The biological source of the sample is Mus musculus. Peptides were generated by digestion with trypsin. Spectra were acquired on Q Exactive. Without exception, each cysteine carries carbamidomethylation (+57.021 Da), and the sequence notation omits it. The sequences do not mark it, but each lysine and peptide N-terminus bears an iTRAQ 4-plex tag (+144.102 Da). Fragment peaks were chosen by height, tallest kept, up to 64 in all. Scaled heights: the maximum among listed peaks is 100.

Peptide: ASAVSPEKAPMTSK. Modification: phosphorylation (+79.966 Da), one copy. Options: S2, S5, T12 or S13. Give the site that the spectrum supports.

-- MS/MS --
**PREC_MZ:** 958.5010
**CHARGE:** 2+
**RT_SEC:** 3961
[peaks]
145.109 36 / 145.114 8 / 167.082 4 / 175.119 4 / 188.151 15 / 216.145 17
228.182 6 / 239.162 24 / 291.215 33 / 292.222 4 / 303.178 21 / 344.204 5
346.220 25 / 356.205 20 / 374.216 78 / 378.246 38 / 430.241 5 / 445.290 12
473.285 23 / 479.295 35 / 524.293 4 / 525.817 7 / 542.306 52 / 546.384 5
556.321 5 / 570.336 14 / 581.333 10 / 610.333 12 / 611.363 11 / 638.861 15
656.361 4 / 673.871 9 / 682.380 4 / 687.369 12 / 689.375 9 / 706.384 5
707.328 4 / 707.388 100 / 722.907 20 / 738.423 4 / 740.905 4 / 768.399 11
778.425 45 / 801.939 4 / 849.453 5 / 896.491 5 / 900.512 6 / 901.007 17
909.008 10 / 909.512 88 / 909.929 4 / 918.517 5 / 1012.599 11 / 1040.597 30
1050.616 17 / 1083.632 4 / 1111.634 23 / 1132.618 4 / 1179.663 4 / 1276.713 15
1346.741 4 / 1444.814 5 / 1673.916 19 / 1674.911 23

The site is S5, that is, ASAVS(+79.97)PEKAPMTSK. Putting the modification on S5 matches b2 at 303.178, b3 at 374.216 and b4 at 473.285; putting it on S2 does not. A modification at S5 accounts for y3 at 479.295, y5 at 707.388 and y6 at 778.425, whereas one at T12 does not. y2 at 378.246, y5 at 707.388 and y6 at 778.425 can be matched with the modification on S5, but not with it on S13.

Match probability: 0.99
Fragment ions: 145.109 is cleaved tag, 188.151 is a1, 216.145 is b1, 291.215 is y1, 303.178 is b2, 346.220 is a3, 356.205 is b3-H2O, 374.216 is b3, 378.246 is y2, 445.290 is a4, 473.285 is b4, 479.295 is y3, 525.817 is y7++, 542.306 is b5-H3PO4, 556.321 is b9-H3PO4++, 570.336 is internal PEKA, 581.333 is y8-H2O++, 610.333 is y4, 638.861 is y9++, 689.375 is y5-H2O, 707.388 is y5, 722.907 is y11-H3PO4++, 768.399 is b7-H3PO4, 778.425 is y6, 801.939 is y13-H3PO4++, 909.512 is p-H3PO4++, 1040.597 is b8-H3PO4, 1050.616 is y7, 1111.634 is b9-H3PO4, 1179.663 is y8, 1276.713 is y9, 1444.814 is y11-H3PO4